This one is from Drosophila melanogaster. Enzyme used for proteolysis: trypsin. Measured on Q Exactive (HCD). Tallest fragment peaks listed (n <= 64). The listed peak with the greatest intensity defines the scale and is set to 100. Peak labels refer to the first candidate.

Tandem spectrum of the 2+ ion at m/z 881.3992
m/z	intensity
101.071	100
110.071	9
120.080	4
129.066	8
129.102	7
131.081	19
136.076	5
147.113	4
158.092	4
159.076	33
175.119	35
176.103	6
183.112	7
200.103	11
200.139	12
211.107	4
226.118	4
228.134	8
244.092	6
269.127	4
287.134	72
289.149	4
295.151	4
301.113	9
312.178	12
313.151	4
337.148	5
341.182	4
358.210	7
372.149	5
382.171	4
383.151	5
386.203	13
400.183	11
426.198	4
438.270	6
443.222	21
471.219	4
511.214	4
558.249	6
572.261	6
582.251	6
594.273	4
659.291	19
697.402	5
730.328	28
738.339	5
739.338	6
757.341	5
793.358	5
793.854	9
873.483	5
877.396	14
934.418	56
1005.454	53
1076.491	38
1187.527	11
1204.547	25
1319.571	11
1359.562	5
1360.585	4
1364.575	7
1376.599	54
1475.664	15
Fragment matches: 175.12 [y1]; 312.18 [y2]; 572.26 [y4]; 659.29 [y5]; 730.33 [y6]; 877.40 [y7]; 934.42 [y8]; 1005.45 [y9]; 1076.49 [y10]; 1204.55 [y11]; 1376.60 [y13]; 1475.66 [y14]; 738.34 [y14++]; 159.08 [b2]; 287.13 [b3]; 386.20 [b4]; 443.22 [b5]; 558.25 [b6]; 757.34 [b8]; 1319.57 [b14]; 158.09 [y1-NH3]; 295.15 [y2-NH3]; 1187.53 [y11-NH3]; 1359.56 [y13-NH3]; 793.36 [y15-H2O++]; 793.85 [y15-NH3++]; 269.13 [b3-H2O]; 426.20 [b5-NH3]; 739.34 [b8-H2O]; 131.08 [a2]; 358.21 [a4]; 129.07 [internal-AG]; 200.10 [internal-AQ]; 200.14 [internal-QV-CO]; 228.13 [internal-QV]; 244.09 [internal-DQ]; 301.11 [internal-GDQ]; 372.15 [internal-GDQA]; 400.18 [internal-QVGD]; 101.07 [imm Q]; 110.07 [imm H]; 120.08 [imm F]
Leading candidate: SAQVGDQAAGFASEMHR - very high, 99%
PTMs: none
Molecular formula: C72H112N24O26S
Monoisotopic mass: 1760.7900 Da
Precursor mass error: -3.5 ppm
Bonds covered: 15 of 16
Measured neutral mass: 1760.784 Da